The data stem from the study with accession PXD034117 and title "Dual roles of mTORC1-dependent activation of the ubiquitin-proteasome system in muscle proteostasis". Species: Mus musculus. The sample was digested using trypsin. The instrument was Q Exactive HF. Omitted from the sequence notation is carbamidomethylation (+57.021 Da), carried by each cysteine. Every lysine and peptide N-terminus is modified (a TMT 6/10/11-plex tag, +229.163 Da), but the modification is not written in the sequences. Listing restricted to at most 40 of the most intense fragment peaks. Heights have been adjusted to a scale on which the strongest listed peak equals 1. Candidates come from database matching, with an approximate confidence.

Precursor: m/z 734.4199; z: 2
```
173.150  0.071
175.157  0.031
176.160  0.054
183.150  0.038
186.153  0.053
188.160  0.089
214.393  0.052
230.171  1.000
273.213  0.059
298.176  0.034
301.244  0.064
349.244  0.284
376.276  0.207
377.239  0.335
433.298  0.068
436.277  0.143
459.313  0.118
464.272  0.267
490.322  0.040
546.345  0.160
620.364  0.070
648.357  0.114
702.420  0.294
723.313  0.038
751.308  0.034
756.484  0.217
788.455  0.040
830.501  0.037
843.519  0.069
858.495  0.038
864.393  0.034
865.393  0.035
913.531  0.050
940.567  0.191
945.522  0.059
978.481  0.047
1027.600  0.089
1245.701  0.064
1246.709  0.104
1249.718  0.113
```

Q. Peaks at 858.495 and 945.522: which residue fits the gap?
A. The residue mass of serine (S) is 87.032, which matches the gap of 87.027.

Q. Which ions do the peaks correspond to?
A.
| m/z | ion |
|---|---|
| 376.276 | y1 +K |
| 377.239 | b1 +F |
| 464.272 | b2 +S |
| 648.357 | b4 +PS |
| 858.495 | b6 +PL |
| 945.522 | b7 +S |
| 459.313 | y2-CH4SO |
| 546.345 | y3-CH4SO |
| 756.484 | y5-CH4SO |
| 843.519 | y6-CH4SO |
| 940.567 | y7-CH4SO |
| 1027.600 | y8-CH4SO |
| 349.244 | a1 |
| 436.277 | a2 |
| 620.364 | a4 |
| 830.501 | a6 |
| 702.420 | prec-CH4SO 2+ |
| 298.176 | internal SPL |
| 230.171 | intact tag |

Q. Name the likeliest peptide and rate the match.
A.
1) FSPSPLSM(ox)K 0.99

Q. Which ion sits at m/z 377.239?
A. You are looking at b1 at m/z 377.239, which corresponds to the first residue (F), charge 1+.

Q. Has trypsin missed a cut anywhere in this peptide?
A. None present.

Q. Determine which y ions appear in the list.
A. y1.